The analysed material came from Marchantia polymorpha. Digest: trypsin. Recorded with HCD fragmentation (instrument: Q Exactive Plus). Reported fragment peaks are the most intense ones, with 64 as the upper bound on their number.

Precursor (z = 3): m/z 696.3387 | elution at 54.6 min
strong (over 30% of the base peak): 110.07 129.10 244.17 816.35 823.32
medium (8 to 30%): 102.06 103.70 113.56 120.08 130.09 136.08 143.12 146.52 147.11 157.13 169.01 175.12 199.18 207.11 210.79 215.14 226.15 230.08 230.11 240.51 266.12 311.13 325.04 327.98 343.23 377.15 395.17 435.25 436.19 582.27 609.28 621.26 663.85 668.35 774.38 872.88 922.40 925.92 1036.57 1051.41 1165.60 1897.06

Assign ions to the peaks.
102.06 = Imm-E, 110.07 = Imm-H, 129.10 = y1-H2O, 130.09 = y1-NH3, 147.11 = y1, 226.15 = y2-H2O, 244.17 = y2, 266.12 = b2, 311.13 = b5++, 343.23 = y3, 377.15 = b3-H2O, 395.17 = b3, 621.26 = b5, 816.35 = b14++, 823.32 = b7, 872.88 = b15++, 1036.57 = y9, 1051.41 = b9, 1165.60 = y10

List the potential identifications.
* HQEPESDVENSEIHLVPK: confident, 99%

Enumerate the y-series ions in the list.
y1, y2, y3, y9 and y10.

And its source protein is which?
Uncharacterized protein (AXG93_3256s1570, A0A176VJ60), residues 371 to 388.

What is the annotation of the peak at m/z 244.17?
The ion y2 gives the peak at m/z 244.17; it corresponds to the last 2 residues (PK), charge 1+.

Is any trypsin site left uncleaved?
No missed sites.